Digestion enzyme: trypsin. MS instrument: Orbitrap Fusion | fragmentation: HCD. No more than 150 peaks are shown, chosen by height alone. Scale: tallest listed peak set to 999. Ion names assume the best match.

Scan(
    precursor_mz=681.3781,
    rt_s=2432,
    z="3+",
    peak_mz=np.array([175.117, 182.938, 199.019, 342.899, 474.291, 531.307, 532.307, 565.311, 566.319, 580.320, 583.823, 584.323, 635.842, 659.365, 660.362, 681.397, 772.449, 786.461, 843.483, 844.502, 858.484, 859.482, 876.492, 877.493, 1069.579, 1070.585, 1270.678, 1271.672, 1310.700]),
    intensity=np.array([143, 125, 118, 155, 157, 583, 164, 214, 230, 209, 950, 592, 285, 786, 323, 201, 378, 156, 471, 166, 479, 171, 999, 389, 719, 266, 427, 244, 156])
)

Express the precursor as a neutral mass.
2041.112 Da, which is the difference m/z − 1.00728 multiplied by 3.

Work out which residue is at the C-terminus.
R = arginine.

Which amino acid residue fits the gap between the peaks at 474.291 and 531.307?
A gap of 57.016 fits glycine (G), residue mass 57.021.

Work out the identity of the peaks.
175.117 (y1 +R) | 474.291 (y3 +WL) | 531.307 (y4 +G) | 659.365 (y5 +Q) | 772.449 (y6 +I) | 843.483 (y7 +A) | 1069.579 (y9 +PE) | 583.823 (y10(2+) +P) | 565.311 (b5) | 876.492 (b8 +PLT) | 1270.678 (b12) | 635.842 (b12(2+)) | 858.484 (b8-H2O) | 532.307 (y4 M+1) | 584.323 (y10(2+) M+1) | 859.482 (b8-H2O M+1) | 877.493 (b8 M+1) | 1070.585 (y9 M+1) | 1271.672 (b12 M+1)

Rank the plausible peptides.
LTNVHPLTPPEAIQGWLR, 0.99

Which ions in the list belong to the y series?
y1, y3, y4, y5, y6, y7, y9 and y10.